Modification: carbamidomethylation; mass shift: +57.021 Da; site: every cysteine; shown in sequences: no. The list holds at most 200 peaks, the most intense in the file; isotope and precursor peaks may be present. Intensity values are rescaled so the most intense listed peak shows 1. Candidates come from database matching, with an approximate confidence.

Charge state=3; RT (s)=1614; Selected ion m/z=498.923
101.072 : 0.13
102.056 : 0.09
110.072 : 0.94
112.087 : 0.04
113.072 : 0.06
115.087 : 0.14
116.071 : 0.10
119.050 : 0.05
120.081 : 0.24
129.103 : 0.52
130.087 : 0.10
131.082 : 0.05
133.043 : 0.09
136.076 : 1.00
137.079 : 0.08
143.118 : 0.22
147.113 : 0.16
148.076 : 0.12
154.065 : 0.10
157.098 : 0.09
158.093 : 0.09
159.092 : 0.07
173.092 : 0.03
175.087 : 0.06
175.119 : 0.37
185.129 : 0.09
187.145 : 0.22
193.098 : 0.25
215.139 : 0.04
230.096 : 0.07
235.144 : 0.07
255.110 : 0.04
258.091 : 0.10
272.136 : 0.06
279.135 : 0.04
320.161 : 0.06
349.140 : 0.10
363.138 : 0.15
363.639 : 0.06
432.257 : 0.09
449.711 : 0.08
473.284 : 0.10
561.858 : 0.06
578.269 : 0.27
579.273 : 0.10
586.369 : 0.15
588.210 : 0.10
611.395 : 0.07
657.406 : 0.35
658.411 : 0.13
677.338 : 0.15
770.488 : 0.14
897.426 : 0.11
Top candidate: PCSENHLALALNR
Estimated confidence: 99%
Competing matches: none in contention
PTMs: only the fixed ones | Cleavages seen: 7 of 12 | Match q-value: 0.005 | Source protein: Albumin (ALB, P35747) | Species: Equus caballus | Specificity: one end was not made by the enzyme | Residues the ladder does not order: P1-C2, S3-N5, A10-N12
Ion assignments:
102.056 immonium E
110.072 immonium H
112.087 immonium R-NH3
133.043 immonium C(cam)
158.093 y1-NH3
175.119 y1
230.096 a2
258.091 b2
272.136 y2-NH3
363.138 b6^2
363.639 b6^2 13C
473.284 y4
586.369 y5
588.210 b5
657.406 y6
658.411 y6 13C
770.488 y7

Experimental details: Sample organism: Equus caballus. For digestion, trypsin was used. Measurements were performed with Q Exactive as the instrument.